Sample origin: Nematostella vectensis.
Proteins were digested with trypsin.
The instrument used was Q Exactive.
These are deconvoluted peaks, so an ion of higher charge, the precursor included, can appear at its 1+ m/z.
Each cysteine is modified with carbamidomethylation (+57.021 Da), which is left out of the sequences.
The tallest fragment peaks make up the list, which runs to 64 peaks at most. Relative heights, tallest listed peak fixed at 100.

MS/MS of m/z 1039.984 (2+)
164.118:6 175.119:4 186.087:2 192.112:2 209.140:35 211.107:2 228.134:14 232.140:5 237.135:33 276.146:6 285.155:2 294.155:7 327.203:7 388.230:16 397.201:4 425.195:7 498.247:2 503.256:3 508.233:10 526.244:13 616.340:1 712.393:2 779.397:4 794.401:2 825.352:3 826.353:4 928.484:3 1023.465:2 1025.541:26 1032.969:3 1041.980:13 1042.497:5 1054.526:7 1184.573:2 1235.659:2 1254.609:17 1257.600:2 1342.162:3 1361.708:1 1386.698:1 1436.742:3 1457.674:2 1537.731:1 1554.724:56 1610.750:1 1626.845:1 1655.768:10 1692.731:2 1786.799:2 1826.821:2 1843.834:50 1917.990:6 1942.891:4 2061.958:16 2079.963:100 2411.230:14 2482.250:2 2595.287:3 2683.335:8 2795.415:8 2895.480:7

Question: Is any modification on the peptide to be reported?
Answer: The answer is no.

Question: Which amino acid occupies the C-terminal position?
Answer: R = arginine.

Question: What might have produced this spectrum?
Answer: HVGMTPSDAEFQYLDNVR
Certainty: confident

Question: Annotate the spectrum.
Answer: 175.119 -> y1, 388.230 -> y3, 503.256 -> y4, 616.340 -> y5, 779.397 -> y6, 1054.526 -> y8, 1254.609 -> y10, 237.135 -> b2, 294.155 -> b3, 425.195 -> b4, 526.244 -> b5, 825.352 -> b8, 276.146 -> b3-H2O, 508.233 -> b5-H2O, 209.140 -> a2, 397.201 -> a4, 498.247 -> a5